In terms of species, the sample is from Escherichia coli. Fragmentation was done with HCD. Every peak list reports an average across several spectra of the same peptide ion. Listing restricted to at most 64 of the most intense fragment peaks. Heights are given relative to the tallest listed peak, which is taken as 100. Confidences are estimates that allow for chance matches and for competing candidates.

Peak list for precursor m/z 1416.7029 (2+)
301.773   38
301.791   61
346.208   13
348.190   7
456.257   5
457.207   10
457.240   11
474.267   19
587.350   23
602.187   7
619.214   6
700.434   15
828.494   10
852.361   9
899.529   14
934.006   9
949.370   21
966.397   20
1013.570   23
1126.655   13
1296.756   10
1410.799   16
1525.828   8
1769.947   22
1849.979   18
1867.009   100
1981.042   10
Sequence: ALYC[Carbamidomethyl]TENNPPFDNGLLNAQLLQQAK (prob. 99%)
PTMs: carbamidomethylation on C4 | Chemical formula: C124H194N34O40S | Theoretical neutral mass: 2831.3912 Da | Share of listed intensity explained: 78% | From protein: Glutamate synthase [NADPH] large chain (gltB, P09831) | Position in protein: 1198-1222 | Protein's organism: Escherichia coli | Order not fixed by the main ion series: A1-Y3, C4-N7, P10-F11, G14-L15, Q23-K25
Peak identities: 1867.009 y17, 1013.570 y9, 587.350 y5, 1769.947 y16, 949.370 b8-NH3, 966.397 b8, 474.267 y4, 1849.979 y17-NH3, 1410.799 y13, 700.434 y6, 899.529 y8, 1126.655 y10, 346.208 y3, 457.240 y4-NH3, 1981.042 y18, 828.494 y7, 1296.756 y12, 457.207 internal-PPFD, 934.006 y17^2, 852.361 b7, 1525.828 y14, 348.190 b3, 456.257 y4-H2O